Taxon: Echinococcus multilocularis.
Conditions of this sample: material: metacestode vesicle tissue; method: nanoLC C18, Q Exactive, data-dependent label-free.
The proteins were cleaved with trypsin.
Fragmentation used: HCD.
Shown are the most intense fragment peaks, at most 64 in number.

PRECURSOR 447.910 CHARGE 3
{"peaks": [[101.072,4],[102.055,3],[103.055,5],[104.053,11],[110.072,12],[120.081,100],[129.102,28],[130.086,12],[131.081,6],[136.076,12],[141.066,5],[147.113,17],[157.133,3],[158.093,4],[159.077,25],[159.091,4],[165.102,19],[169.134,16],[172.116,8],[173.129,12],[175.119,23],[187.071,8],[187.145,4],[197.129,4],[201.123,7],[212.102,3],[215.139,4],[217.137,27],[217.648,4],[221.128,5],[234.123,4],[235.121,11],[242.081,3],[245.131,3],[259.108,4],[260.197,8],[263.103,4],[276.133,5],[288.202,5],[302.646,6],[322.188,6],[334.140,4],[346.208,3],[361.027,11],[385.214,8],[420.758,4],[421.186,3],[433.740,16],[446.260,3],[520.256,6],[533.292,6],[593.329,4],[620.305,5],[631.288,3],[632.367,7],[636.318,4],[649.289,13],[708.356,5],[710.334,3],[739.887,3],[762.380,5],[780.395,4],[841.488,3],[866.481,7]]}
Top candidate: FQTVPHVAESVK, probability 99%
Mods: none; Chemical formula: C61H96N16O18; Intensity explained: 39%; Cleavages seen: 6 of 11; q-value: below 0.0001; Measured neutral mass: 1340.708 Da; Residues the ladder does not order: F1-Q2, T3-V4, A8-V11
Fragment matches: 101.072 [Q immonium], 102.055 [E immonium], 110.072 [H immonium], 120.081 [F immonium], 129.102 [y1-H2O+], 130.086 [y1-NH3+], 147.113 [y1+], 259.108 [b2-NH3+], 276.133 [b2+], 385.214 [y7++], 433.740 [y8++], 533.292 [y5+], 632.367 [y6+], 866.481 [y8+]